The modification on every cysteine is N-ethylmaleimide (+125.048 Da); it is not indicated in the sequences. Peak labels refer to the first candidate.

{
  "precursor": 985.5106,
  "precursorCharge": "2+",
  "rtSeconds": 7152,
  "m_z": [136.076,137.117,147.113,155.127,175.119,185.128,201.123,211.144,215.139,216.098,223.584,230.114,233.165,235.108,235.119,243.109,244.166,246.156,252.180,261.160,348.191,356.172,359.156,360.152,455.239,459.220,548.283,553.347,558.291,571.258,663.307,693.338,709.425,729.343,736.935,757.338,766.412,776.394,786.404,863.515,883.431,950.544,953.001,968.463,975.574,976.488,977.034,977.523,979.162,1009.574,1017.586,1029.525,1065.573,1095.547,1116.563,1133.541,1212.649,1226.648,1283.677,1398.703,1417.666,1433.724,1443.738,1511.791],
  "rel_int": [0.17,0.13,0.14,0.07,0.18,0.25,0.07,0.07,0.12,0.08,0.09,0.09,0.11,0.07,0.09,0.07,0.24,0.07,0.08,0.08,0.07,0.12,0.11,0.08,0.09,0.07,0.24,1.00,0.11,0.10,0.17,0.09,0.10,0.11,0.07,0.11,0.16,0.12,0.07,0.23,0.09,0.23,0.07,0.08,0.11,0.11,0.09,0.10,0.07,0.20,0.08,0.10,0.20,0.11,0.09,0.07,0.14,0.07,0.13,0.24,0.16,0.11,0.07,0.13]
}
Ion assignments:
y1+ +R: 175.119
y2+ +A: 246.156
y5+ +PPL: 553.347
y8+ +PNV: 863.515
y9+ +S: 950.544
y10+ +D: 1065.573
y11+ +F: 1212.649
y12+ +A: 1283.677
y13+ +D: 1398.703
y14+ +L: 1511.791
b5+: 459.220
b14+: 1417.666
internal SSNA: 360.152
Match: VSSNALDAFDSPNVPPLAR, probability 0.90
Molecular formula: C86H136N24O29
Theoretical neutral mass: 1968.9905 Da
Share of listed intensity explained: 35%
Bond coverage: 10 of 18
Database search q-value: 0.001
Protein: asparaginase (CG-6428, Q9W4N6)
Location: 236-254
Species: Drosophila melanogaster
Neutral mass: 1969.007 Da
Order not shown by the fragments: V1-A5, P12-V14, P15-L17

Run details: Organism(s): Drosophila melanogaster. Sample details: strain: S2R+; material: cells; silac mix: Hakai knockdown (heavy) vs lacZ control knockdown (light), forward. Protease used: trypsin. Fragmentation was carried out by HCD, with Q Exactive Plus as the instrument.